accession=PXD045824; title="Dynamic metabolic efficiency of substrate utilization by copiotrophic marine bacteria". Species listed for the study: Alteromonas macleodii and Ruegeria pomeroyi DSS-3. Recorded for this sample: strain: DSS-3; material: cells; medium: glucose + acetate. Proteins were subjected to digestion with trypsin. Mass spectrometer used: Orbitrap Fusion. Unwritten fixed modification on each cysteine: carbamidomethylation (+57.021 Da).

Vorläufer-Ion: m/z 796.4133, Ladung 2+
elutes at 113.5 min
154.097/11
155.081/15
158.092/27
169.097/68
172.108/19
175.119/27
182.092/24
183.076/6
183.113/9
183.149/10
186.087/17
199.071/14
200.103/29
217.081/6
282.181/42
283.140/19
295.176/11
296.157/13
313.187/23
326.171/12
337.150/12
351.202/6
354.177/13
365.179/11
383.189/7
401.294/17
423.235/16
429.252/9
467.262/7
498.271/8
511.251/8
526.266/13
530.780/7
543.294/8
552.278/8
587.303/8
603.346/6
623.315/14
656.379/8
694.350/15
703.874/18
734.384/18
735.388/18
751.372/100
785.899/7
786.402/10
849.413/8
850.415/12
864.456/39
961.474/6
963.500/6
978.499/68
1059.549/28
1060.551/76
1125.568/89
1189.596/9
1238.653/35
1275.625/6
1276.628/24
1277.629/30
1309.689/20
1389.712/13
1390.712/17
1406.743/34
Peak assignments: 175.119 (y1 +R); 423.235 (y3 +FT); 552.278 (y4 +E); 623.315 (y5 +A); 694.350 (y6 +A); 751.372 (y7 +G); 864.456 (y8 +L); 978.499 (y9 +N); 1125.568 (y10 +F); 1238.653 (y11 +L); 1309.689 (y12 +A); 1406.743 (y13 +P); 703.874 (y13^2); 186.087 (b2 +NA); 283.140 (b3 +P); 354.177 (b4 +A); 467.262 (b5 +L); 961.474 (y9-NH3); 1389.712 (y13-NH3); 337.150 (b4-NH3); 158.092 (a2); 169.097 (int AP); 200.103 (int GAA); 282.181 (int PAL); 313.187 (int LGAA); 429.252 (int PALF); 543.294 (int PALFN); 656.379 (int PALFNL); 1390.712 (y13-NH3+i)
Possible peptides:
1) NAPALFNLGAAEFTR | near certain, 99%
Chemical formula: C72H110N20O21
Calculated mass: 1590.8154 Da
Precursor mass error: -2.1 ppm
Explained intensity: 62%
Bonds covered: 12 of 14
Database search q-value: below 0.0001
Source protein: Methylamine utilization protein MauG, putative (SPO0858, Q5LV44)
Protein's organism: Ruegeria pomeroyi
Stretches of unproven order: N1-A2, F13-T14